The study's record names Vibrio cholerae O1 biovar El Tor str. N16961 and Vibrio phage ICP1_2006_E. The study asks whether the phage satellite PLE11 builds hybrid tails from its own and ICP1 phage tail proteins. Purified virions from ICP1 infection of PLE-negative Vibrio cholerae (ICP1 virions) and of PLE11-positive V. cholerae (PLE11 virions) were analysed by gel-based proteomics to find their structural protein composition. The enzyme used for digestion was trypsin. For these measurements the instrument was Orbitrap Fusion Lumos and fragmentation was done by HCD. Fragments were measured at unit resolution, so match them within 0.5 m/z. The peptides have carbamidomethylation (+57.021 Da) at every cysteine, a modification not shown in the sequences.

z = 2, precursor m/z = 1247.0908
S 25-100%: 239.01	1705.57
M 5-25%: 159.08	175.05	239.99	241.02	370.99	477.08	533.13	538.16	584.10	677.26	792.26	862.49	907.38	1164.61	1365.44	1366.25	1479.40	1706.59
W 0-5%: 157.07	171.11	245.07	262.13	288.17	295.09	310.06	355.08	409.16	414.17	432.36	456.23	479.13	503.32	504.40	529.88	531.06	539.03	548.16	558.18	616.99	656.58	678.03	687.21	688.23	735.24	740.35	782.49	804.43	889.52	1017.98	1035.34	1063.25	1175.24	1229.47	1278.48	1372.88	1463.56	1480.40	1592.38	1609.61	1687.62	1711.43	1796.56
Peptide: ANWSN[+0.9840]ITPENSNEKDDEFIIR (55%); alternatively AN[+0.9840]WSNITPENSNEKDDEFIIR (30%); alternatively ANWSNITPEN[+0.9840]SNEKDDEFIIR (5%)
Annotated peaks for the first candidate:
- 157.07: y1-H2O
- 159.08: imm. W
- 175.05: y1
- 288.17: y2
- 355.08: b3-NH3
- 548.16: y4
- 677.26: y5
- 687.21: b6
- 740.35: y12^2+
- 792.26: y6
- 907.38: y7
- 1017.98: y17^2+
- 1035.34: y8
- 1164.61: y9
- 1278.48: y10
- 1365.44: y11
- 1366.25: y11 iso1
- 1687.62: y14-H2O
- 1705.57: y14
- 1706.59: y14 iso1